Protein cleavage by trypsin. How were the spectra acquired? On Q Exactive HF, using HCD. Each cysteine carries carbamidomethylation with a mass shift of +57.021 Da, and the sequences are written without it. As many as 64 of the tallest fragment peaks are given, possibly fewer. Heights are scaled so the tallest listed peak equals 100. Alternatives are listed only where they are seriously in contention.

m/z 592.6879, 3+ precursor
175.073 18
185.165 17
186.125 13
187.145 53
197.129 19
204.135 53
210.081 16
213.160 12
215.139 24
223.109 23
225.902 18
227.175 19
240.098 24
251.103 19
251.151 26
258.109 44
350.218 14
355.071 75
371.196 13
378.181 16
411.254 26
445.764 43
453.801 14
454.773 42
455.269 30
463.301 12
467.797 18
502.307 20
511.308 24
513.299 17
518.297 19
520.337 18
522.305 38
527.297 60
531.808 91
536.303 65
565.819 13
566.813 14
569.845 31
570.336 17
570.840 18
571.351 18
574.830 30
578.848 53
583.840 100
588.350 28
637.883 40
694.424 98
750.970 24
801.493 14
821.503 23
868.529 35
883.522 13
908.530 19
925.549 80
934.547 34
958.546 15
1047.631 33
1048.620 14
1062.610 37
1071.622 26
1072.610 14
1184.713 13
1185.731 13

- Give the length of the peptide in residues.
  Residues: 17.

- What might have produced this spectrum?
  SSTILVIHGPNLNLLGK, confident, 99%

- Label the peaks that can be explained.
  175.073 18 b2
185.165 17 ?
186.125 13 y2-H2O
187.145 53 ?
197.129 19 ?
204.135 53 y2
210.081 16 ?
213.160 12 ?
215.139 24 ?
223.109 23 ?
225.902 18 ?
227.175 19 ?
240.098 24 ?
251.103 19 ?
251.151 26 ?
258.109 44 b3-H2O
350.218 14 VIH internal
355.071 75 ?
371.196 13 b4-H2O
378.181 16 ?
411.254 26 ?
445.764 43 b9-H2O^2
453.801 14 ?
454.773 42 ?
455.269 30 ?
463.301 12 LVIH internal
467.797 18 ?
502.307 20 ?
511.308 24 ?
513.299 17 ?
518.297 19 ?
520.337 18 ?
522.305 38 ?
527.297 60 ?
531.808 91 y10^2
536.303 65 ?
565.819 13 ?
566.813 14 ?
569.845 31 ?
570.336 17 ?
570.840 18 ?
571.351 18 ?
574.830 30 ?
578.848 53 ?
583.840 100 ?
588.350 28 y11^2
637.883 40 y12^2
694.424 98 y13^2
750.970 24 y14^2
801.493 14 y15^2
821.503 23 ?
868.529 35 y8
883.522 13 ?
908.530 19 b9
925.549 80 y9
934.547 34 ?
958.546 15 ?
1047.631 33 ?
1048.620 14 ?
1062.610 37 y10
1071.622 26 ?
1072.610 14 ?
1184.713 13 ?
1185.731 13 ?

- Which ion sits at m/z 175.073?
  m/z 175.073 = b2; the first 2 residues (SS), charge 1+.

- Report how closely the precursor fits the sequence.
  The theoretical m/z is 592.6841, which gives an error of +6.4 ppm.